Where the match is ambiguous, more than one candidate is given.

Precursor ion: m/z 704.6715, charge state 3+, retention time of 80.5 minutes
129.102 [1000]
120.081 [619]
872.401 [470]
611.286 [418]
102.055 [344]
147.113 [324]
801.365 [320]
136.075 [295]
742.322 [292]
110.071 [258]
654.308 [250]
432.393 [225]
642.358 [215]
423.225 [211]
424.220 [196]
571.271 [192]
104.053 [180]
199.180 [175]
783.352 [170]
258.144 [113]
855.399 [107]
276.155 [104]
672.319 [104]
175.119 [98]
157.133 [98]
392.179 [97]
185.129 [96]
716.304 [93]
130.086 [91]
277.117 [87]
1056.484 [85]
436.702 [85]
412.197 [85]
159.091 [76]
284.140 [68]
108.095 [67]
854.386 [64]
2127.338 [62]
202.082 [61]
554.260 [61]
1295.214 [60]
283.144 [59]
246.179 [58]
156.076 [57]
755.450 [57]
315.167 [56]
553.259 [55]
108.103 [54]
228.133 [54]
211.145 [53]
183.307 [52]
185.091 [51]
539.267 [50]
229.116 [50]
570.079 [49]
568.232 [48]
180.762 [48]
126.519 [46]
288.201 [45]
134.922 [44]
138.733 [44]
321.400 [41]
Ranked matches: {"[Carbamidomethyl]-VPSTETEALASNLMGMFEK": "70%"}
Measured neutral mass: 2110.993 Da
Fragment matches: 102.055 [immonium E] | 104.053 [immonium M] | 120.081 [immonium F] | 129.102 [a1] | 130.086 [y1-NH3] | 147.113 [y1] | 157.133 [int. AL-CO] | 185.091 [int. PS] | 185.129 [int. AL] | 202.082 [int. SN] | 228.133 [int. NL] | 258.144 [y2-H2O] | 276.155 [y2] | 277.117 [int. FE] | 315.167 [int. SNL] | 423.225 [y3] | 424.220 [b4-H2O] | 553.259 [b5-H2O] | 554.260 [y4] | 571.271 [b5] | 611.286 [y5] | 654.308 [b6-H2O] | 672.319 [b6] | 742.322 [y6] | 783.352 [b7-H2O] | 801.365 [b7] | 854.386 [b8-H2O] | 855.399 [y7] | 872.401 [b8] | 1056.484 [y9]

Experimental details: Taxon: Mus musculus. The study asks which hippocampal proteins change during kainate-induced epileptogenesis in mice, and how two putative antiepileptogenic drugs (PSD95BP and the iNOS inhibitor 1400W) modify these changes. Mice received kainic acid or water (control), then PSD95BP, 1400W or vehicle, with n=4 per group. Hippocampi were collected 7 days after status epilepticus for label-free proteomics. The sample: strain: C57BL/6J; material: hippocampus; time: 7 days after status epilepticus induction. The protein sample was treated with trypsin for digestion. What were the spectra measured on? Q Exactive.